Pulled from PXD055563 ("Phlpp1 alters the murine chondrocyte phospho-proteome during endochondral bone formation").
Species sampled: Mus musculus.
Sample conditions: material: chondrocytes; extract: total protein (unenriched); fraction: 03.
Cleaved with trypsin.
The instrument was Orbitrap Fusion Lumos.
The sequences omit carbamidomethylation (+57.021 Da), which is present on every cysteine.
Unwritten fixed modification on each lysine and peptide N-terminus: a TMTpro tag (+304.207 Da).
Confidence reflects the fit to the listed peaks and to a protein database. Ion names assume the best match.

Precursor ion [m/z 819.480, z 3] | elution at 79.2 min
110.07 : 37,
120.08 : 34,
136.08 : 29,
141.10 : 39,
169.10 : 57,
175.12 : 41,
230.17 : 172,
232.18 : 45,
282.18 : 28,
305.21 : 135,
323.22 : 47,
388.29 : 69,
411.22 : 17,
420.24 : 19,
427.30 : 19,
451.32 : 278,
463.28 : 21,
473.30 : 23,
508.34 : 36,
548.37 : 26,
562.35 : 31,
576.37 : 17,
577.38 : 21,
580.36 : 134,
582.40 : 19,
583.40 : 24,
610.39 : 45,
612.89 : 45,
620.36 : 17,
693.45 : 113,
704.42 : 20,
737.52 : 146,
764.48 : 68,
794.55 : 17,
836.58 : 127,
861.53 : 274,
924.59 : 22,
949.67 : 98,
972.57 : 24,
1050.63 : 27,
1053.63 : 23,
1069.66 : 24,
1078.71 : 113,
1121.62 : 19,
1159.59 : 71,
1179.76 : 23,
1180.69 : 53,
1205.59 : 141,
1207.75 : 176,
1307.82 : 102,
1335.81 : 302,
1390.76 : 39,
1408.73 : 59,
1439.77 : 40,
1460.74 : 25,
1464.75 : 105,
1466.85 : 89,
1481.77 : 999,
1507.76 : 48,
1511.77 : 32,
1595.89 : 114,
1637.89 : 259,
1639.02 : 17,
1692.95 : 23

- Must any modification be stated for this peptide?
  No, none.

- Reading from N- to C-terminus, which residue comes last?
  K, that is, lysine.

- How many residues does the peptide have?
  Residues: 13.

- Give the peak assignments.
  * 451.32 = y1 +K
* 580.36 = y2 +E
* 693.45 = y3 +L
* 764.48 = y4 +A
* 861.53 = y5 +P
* 1121.62 = y7 +ME
* 1507.76 = y10 +EEQ
* 737.52 = b1 +K
* 836.58 = b2 +V
* 949.67 = b3 +I
* 1078.71 = b4 +E
* 1207.75 = b5 +E
* 1335.81 = b6 +Q
* 1466.85 = b7 +M
* 1595.89 = b8 +E
* 1692.95 = b9 +P
* 562.35 = y2-H2O
* 972.57 = y6-H2O
* 1179.76 = a5
* 1307.82 = a6
* 141.10 = int(PA-CO)
* 169.10 = int(PA)
* 282.18 = int(PAL)
* 411.22 = int(EPAL)
* 305.21 = tag ion

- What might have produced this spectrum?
  - KVIEEQMEPALEK (confidence 99%)

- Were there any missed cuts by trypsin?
  Yes, 1: after K1.